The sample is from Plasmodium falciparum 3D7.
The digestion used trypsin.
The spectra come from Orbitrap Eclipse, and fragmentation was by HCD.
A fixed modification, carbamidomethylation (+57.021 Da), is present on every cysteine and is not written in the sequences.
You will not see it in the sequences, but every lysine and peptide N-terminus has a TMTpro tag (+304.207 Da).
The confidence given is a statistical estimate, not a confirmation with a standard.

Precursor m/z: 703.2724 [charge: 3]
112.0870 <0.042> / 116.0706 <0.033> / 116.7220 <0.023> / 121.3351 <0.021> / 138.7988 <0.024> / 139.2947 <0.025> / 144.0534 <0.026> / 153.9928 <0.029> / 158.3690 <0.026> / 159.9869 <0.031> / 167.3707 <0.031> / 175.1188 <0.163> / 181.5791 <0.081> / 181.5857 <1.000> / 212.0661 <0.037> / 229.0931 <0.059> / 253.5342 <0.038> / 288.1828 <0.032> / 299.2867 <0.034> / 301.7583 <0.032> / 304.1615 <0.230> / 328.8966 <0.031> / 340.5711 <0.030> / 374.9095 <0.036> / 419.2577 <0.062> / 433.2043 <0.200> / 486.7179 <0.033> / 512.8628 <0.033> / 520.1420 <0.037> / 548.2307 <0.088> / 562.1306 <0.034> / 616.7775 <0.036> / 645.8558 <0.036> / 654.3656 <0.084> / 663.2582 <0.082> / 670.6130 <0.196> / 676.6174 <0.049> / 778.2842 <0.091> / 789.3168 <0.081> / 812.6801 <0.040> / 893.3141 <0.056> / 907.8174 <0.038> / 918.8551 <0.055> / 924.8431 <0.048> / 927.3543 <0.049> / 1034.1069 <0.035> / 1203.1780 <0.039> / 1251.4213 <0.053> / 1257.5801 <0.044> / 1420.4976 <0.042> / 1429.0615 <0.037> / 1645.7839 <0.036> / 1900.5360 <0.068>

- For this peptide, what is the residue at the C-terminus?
  Arginine, i.e. R.

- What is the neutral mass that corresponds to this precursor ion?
  A neutral mass of 2106.795 Da follows from (m/z − 1.00728) × 3.

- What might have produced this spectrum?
  1. NRS(+79.97)DNEDDDDDEER, 99%

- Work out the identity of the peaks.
  112.0870: imm. R-NH3; 175.1188: y1+; 288.1828: b2++; 304.1615: y2+; 419.2577: b1+; 433.2043: y3+; 548.2307: y4+; 616.7775: b8-H3PO4++; 663.2582: y5+; 670.6130: precursor-H3PO4+++; 778.2842: y6+; 789.3168: b11-H3PO4++; 893.3141: y7+; 1251.4213: y10+